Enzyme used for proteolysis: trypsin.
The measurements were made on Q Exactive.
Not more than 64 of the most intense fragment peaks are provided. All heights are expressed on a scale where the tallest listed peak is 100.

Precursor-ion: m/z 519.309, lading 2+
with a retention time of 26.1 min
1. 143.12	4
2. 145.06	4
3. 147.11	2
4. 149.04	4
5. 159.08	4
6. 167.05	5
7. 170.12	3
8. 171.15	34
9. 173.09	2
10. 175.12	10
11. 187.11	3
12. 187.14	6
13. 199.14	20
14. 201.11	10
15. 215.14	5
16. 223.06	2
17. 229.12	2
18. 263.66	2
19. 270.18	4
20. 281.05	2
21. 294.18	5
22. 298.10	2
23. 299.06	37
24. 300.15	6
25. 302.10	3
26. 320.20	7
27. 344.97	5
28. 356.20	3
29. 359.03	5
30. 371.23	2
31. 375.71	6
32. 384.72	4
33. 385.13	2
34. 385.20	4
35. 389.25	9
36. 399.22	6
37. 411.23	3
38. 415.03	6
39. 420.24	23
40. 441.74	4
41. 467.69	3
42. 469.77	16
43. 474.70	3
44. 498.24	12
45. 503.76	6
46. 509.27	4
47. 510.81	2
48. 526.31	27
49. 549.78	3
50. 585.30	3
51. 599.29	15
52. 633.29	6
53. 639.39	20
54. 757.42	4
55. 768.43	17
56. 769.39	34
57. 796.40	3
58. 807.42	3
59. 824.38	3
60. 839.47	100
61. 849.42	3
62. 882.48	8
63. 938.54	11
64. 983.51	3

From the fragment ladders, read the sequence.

The neutral mass calculated from the precursor m/z 519.309 and charge 2+ is 1036.603 Da.

y ions in order from the C-terminus, measured from water plus a proton (19.018):
y1 175.12: +156.10 = R
y3 389.25: +214.13 = possibly L/I + T (order not shown)
y4 526.31: +137.06 = H
y5 639.39: +113.08 = L/I
y6 768.43: +129.04 = E
y7 839.47: +71.04 = A
y8 938.54: +99.07 = V
What remains between the final y ion and the whole peptide (MH+)? 99.07 = V

b ladder (N-terminus first), start = proton (1.007):
b2 199.14: +198.13 = maybe V + V
b3 270.18: +71.04 = A
b4 399.22: +129.04 = E

Combined: VVAELH<gap 214.13>R. These steps give only the mass of each gap. Read L as L or I.

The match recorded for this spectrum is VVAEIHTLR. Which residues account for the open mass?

- TL: calculated 214.132, observed 214.13
The whole peptide comes to 1036.603 Da, against 1036.603 measured.

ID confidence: almost certain, 99%
Marked peaks: 175.12 [y1]; 389.25 [y3]; 526.31 [y4]; 263.66 [y4 2+]; 639.39 [y5]; 320.20 [y5 2+]; 768.43 [y6]; 384.72 [y6 2+]; 839.47 [y7]; 420.24 [y7 2+]; 938.54 [y8]; 469.77 [y8 2+]; 199.14 [b2]; 270.18 [b3]; 399.22 [b4]; 411.23 [y7-H2O 2+]; 171.15 [a2]; 187.14 [int TL-CO]; 215.14 [int TL]